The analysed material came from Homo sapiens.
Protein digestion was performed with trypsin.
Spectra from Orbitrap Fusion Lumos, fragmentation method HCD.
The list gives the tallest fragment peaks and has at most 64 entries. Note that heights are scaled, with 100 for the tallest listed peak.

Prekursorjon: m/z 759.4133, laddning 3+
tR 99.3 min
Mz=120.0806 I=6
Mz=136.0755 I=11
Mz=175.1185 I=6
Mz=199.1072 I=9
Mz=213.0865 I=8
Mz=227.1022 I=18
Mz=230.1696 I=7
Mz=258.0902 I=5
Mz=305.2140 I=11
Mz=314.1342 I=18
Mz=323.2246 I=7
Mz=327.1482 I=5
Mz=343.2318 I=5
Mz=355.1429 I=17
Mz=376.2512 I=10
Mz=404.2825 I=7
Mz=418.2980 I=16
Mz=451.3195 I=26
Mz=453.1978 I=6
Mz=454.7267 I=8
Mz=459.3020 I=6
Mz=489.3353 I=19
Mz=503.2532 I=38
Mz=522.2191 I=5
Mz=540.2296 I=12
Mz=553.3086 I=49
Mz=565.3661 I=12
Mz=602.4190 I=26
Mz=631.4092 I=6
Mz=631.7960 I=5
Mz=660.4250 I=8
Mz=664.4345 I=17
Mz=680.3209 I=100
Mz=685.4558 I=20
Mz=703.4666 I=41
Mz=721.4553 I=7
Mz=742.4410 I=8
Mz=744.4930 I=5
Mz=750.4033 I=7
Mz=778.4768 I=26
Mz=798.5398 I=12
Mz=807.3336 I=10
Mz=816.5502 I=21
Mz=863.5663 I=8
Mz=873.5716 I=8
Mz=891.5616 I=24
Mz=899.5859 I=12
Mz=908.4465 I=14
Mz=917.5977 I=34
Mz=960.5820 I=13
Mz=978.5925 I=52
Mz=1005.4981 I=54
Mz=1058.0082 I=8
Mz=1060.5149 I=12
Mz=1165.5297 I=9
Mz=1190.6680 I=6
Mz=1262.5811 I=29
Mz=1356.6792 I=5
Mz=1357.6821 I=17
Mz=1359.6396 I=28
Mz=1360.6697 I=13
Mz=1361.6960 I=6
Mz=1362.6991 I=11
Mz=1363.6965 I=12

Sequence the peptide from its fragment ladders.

Precursor m/z = 759.4133, charge = 3+, neutral mass = 2275.218 Da.

The y ions, taken from the C-terminus, build up from water plus a proton (19.018):
y1 175.1185: +156.1007 = R
y 553.3086: +378.1901 = a gap of unknown composition
y 908.4465: +355.1379 = a gap of unknown composition
y 1005.4981: +97.0516 = P
y 1165.5297: +160.0316 = C(+57.02)
y 1262.5811: +97.0514 = P
y 1359.6396: +97.0585 = P
The gap from the last y ion to the whole peptide (MH+) is 916.59, which corresponds to a gap of unknown composition

b series | from N-terminus | start H+ (1.007):
b1 376.2512: +375.2439 = A with the terminal +304.21
b2 489.3353: +113.0841 = L/I
b3 602.4190: +113.0837 = L/I
b4 703.4666: +101.0476 = T
b5 816.5502: +113.0836 = L/I
b6 917.5977: +101.0475 = T

So far the sequence reads [+304.2071]-ALLTLTPPC[+57.0215]P{355.1379}{378.1901}R, with masses in place of the unread parts. Each L may be isoleucine.

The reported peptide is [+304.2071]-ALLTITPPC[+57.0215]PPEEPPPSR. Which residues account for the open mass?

355.1379 Da is PEE, whose residues add up to 355.138.
378.1901 Da is PPPS, whose residues add up to 378.190.
Total: 2275.221 Da calculated, 2275.218 Da from the precursor.

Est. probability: 99%
Peak assignments: y12(2+) 680.32; y9 1005.50; y5 553.31; b4 703.47; y9(2+) 503.25; b6 917.60; y11 1262.58; y12 1359.64; b3 602.42; b5 816.55; b4-H2O 685.46; b2 489.34; internal-PE 227.10; internal-PPC[+57.0215] 355.14; y8 908.45; b6-H2O 899.59; b5-H2O 798.54; intact tag 305.21; b1 376.25; y10 1165.53; internal-TP 199.11; y8(2+) 454.73; internal-PPEE 453.20; y1 175.12; internal-PC[+57.0215] 258.09; y11(2+) 631.80